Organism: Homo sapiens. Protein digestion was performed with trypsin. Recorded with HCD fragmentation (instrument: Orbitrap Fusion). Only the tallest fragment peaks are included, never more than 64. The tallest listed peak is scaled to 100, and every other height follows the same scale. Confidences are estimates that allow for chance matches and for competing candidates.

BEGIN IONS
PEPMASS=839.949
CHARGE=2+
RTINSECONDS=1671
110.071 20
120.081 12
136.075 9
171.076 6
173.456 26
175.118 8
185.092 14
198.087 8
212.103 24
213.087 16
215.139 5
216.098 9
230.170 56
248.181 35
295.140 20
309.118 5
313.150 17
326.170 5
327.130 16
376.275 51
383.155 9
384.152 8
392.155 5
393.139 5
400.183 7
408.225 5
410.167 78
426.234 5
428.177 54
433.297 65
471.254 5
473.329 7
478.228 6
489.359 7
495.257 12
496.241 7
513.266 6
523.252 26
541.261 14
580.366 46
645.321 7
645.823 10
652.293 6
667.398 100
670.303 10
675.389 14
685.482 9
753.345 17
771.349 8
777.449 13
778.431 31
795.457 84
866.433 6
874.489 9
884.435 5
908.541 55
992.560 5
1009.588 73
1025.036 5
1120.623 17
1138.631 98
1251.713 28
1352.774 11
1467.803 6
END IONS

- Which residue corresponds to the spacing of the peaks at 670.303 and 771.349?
  Gap: 101.046 | Match: threonine (T) | Residue mass: 101.048

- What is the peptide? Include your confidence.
  DPNTIETLQSFGK(+229.16) 0.99

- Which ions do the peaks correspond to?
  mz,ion
667.398,y4+
1138.631,y8+
795.457,y5+
410.167,b4-H2O+
1009.588,y7+
433.297,y2+
230.170,tag ion
908.541,y6+
428.177,b4+
376.275,y1+
580.366,y3+
778.431,y5-NH3+
1251.713,y9+
523.252,b5-H2O+
212.103,internal PN
295.140,internal PNT-H2O
313.150,internal PNT
1120.623,y8-H2O+
753.345,b7-H2O+
327.130,b3+
213.087,b2+
541.261,b5+
185.092,a2+
777.449,y5-H2O+
120.081,imm. F
1352.774,y10+
670.303,b6+
216.098,internal NT
771.349,b7+
198.087,internal NT-H2O
400.183,a4+
513.266,a5+
652.293,b6-H2O+
866.433,b8-H2O+
884.435,b8+
215.139,internal TI
309.118,b3-H2O+
992.560,y7-NH3+
426.234,internal PNTI

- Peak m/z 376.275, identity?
  The signal at m/z 376.275 corresponds to y1+, namely the last residue (K), charge 1+.

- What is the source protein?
  Presequence protease, mitochondrial (PITRM1, Q5JRX3), residues 925 to 937.

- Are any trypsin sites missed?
  There are none.

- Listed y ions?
  y1, y2, y3, y4, y5, y6, y7, y8, y9 and y10.